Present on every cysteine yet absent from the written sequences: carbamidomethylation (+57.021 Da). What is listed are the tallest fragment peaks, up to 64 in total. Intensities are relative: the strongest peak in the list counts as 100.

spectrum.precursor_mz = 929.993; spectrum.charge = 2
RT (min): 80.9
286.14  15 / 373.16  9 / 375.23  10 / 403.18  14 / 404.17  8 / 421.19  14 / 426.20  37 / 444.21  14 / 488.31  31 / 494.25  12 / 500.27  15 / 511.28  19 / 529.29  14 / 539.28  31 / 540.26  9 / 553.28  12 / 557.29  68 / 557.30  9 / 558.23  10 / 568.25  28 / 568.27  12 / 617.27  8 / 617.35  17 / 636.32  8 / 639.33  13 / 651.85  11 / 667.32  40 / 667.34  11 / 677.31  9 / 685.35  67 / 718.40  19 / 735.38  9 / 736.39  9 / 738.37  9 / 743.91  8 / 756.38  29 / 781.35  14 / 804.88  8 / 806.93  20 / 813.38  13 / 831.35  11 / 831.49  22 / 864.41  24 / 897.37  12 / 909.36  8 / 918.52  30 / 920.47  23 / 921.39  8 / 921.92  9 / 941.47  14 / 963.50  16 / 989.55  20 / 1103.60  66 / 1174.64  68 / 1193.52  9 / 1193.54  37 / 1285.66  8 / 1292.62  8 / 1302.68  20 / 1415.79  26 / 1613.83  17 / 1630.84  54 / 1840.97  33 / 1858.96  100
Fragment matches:
375.23: y3
488.31: y4
617.35: y5
718.40: y6
831.49: y7
918.52: y8
989.55: y9
1103.60: y10
1174.64: y11
1302.68: y12
651.85: y12 2+
1415.79: y13
743.91: y14 2+
1630.84: y16
286.14: b3
373.16: b4
444.21: b5
557.29: b6
685.35: b7
756.38: b8
941.47: b10
1285.66: y12-NH3
1613.83: y16-NH3
806.93: y16-H2O 2+
426.20: b5-H2O
539.28: b6-H2O
667.34: b7-H2O
738.37: b8-H2O
529.29: a6
1858.96: p
Possible peptides:
  DIGSALQANASLTELSLR (0.99)
Calculated mass: 1857.9796 Da
Share of listed intensity explained: 64%
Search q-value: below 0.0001
Protein: Ribonuclease inhibitor (RNH1, A0AAA9SSX1)
Precursor neutral mass: 1857.971 Da
Residues whose order the peaks leave open: D1-I2, S16-R18

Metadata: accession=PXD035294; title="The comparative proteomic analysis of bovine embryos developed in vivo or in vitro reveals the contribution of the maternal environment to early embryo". The origin of the sample is Bos taurus. Digestion protease: trypsin. Mass spectrometer used: timsTOF.